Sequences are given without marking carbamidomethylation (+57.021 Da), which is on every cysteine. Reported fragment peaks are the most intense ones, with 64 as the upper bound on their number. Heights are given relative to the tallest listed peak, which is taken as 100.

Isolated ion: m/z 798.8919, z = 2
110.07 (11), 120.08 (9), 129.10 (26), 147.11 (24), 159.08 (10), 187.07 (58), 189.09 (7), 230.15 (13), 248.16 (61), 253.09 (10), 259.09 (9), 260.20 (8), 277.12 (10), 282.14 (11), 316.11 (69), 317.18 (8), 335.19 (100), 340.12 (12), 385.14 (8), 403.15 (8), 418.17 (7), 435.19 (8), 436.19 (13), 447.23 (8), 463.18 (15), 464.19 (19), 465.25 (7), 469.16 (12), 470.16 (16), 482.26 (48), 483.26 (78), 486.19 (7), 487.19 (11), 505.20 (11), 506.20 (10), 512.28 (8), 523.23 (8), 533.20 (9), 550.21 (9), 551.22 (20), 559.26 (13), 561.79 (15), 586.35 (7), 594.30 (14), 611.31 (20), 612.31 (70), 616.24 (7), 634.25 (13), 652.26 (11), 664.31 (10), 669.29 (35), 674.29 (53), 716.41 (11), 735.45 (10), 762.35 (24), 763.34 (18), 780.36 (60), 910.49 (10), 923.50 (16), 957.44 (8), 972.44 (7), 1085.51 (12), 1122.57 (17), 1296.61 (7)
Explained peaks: 110.07 is imm. H | 129.10 is y1-H2O | 147.11 is y1 | 260.20 is y2 | 512.28 is y4 | 559.26 is b4 | 669.29 is b11++ | 674.29 is b5 | 923.50 is y8 | 957.44 is b8 | 1085.51 is b9
Hits:
1. RTWDDPSVQHDIK, 80%
Measured neutral mass: 1595.769 Da

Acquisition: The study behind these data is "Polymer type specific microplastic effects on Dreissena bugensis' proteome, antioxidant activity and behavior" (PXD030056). This sample is of Dreissena rostriformis bugensis origin. Recorded for this sample: material: digestive gland. For digestion, trypsin was used. MS instrument: Q Exactive HF-X.